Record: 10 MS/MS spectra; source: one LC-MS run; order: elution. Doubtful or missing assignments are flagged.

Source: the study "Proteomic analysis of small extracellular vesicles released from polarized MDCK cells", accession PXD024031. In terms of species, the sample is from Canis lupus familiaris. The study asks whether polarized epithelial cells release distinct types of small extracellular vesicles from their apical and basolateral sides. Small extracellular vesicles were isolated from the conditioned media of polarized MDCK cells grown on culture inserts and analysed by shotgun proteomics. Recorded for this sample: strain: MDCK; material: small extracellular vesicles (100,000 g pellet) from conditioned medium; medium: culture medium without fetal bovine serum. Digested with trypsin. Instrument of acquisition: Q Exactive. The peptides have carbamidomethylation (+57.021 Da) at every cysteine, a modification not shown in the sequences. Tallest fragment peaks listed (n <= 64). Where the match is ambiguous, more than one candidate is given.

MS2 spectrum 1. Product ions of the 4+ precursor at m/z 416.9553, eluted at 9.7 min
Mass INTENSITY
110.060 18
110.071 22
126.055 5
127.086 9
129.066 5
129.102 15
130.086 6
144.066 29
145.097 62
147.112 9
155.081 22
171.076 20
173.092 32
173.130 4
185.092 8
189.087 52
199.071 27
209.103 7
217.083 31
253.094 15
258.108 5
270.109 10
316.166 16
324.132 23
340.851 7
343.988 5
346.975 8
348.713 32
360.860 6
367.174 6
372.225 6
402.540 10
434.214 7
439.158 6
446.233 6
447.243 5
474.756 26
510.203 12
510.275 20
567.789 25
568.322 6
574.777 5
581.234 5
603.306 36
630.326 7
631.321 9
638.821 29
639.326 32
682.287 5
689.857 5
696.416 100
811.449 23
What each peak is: none made
Peptide: unidentified

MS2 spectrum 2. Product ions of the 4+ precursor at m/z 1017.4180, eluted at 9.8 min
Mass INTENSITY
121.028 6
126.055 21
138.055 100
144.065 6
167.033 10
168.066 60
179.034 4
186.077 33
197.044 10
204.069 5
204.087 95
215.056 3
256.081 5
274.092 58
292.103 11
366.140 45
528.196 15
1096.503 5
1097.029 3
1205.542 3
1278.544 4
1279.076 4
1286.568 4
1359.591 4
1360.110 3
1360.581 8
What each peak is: none made
Peptide: not identified

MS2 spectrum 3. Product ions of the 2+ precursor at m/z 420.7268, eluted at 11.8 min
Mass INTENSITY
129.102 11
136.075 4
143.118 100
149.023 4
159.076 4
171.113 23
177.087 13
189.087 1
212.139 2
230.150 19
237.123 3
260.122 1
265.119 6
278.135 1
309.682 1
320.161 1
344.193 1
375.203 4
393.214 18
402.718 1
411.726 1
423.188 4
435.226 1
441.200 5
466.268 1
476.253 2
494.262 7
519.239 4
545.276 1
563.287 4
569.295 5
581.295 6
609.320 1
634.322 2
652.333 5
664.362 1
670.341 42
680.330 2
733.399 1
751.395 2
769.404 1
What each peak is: none made
Peptide: no reliable match

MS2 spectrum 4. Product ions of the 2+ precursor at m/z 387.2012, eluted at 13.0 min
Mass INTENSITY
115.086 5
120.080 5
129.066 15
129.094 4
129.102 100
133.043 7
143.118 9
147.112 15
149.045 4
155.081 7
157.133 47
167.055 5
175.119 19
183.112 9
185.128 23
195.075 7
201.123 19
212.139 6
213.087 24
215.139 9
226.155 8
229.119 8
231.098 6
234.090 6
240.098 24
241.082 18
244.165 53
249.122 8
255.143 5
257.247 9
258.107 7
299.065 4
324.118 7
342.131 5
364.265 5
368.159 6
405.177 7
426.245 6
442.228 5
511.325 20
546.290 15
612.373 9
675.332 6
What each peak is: none made
Peptide: no reliable match

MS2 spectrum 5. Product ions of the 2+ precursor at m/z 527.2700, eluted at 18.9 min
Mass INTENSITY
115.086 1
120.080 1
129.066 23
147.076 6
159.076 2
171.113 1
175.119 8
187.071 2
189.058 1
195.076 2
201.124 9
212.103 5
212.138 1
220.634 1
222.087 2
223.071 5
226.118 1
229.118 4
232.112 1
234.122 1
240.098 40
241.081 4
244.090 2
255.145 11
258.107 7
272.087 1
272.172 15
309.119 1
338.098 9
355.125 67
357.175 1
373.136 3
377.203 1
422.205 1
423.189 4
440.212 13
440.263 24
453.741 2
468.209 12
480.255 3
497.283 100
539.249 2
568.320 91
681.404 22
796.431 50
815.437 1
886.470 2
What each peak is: none made
Peptide: unassigned

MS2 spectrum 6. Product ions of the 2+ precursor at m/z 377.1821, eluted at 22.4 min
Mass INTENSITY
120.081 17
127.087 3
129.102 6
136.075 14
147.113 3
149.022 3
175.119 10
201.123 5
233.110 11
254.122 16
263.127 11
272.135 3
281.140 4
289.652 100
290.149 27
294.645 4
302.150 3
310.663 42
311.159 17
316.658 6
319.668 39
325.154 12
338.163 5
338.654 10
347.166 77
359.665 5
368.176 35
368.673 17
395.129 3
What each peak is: none made
Peptide: no peptide assigned

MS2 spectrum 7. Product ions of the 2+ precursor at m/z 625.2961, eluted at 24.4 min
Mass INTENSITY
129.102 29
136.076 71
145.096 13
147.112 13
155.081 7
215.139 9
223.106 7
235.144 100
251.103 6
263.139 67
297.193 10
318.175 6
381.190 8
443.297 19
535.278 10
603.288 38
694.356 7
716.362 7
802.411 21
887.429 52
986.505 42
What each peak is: none made
Peptide: unidentified

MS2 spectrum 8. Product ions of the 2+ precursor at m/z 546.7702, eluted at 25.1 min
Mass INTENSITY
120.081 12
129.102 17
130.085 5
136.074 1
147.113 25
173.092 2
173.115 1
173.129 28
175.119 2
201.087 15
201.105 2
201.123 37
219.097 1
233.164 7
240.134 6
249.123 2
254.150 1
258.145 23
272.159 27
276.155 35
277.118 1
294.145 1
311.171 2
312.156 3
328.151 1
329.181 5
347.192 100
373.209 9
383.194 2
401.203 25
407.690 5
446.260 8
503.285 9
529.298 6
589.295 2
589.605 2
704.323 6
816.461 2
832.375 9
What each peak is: none made
Peptide: unidentified

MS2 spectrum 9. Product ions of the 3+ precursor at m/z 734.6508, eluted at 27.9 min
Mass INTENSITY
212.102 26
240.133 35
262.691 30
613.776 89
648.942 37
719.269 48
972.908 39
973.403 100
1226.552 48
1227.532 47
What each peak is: 613.776 y(10)²⁺; 1226.552 y(10); 972.908 y(17)²⁺; 648.942 y(17)³⁺; 240.133 b(3)-H2O; 212.102 int PN
Peptide: GTVPGTTSCDPNSGTCFCKR - 0.60

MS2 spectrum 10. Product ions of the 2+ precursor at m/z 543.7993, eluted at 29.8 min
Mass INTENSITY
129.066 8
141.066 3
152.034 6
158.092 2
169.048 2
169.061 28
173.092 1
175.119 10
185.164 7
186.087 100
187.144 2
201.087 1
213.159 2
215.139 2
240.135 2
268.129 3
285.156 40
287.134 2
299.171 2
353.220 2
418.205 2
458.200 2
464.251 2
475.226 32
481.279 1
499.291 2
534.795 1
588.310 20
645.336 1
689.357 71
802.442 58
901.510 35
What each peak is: none made
Peptide: unidentified